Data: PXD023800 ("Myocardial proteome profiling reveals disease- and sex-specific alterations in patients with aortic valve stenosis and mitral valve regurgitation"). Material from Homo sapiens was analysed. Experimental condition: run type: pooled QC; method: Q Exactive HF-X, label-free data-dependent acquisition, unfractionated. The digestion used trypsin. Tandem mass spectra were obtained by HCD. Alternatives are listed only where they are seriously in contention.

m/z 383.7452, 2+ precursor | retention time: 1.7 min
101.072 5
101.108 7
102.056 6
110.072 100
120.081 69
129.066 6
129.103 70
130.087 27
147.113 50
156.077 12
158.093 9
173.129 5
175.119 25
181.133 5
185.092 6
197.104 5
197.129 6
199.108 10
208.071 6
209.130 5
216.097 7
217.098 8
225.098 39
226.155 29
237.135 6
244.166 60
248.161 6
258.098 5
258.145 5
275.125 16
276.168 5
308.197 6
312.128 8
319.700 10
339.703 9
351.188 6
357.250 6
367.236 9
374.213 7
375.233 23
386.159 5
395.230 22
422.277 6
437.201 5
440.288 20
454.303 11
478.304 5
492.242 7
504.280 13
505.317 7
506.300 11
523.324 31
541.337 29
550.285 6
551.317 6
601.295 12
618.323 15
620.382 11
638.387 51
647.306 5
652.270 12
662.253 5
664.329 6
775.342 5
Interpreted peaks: 101.108 (a1); 129.103 (y1-H2O); 130.087 (y1-NH3); 147.113 (y1); 209.130 (b2-NH3); 226.155 (b2); 244.166 (y2); 319.700 (y6++); 375.233 (prec-NH3++); 395.230 (PTPV internal); 422.277 (y4-H2O); 440.288 (y4); 505.317 (b5-H2O); 506.300 (b5-NH3); 523.324 (b5); 541.337 (y5); 620.382 (b6); 638.387 (y6)
Possible sequences: {"KPTPVPK": "probable"}
Mods: none | Elemental formula: C36H63N9O9 | Calculated monoisotopic mass: 765.4749 Da | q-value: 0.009 | Organism: Homo sapiens | Precursor neutral mass: 765.476 Da | Order not shown by the fragments: P4-V5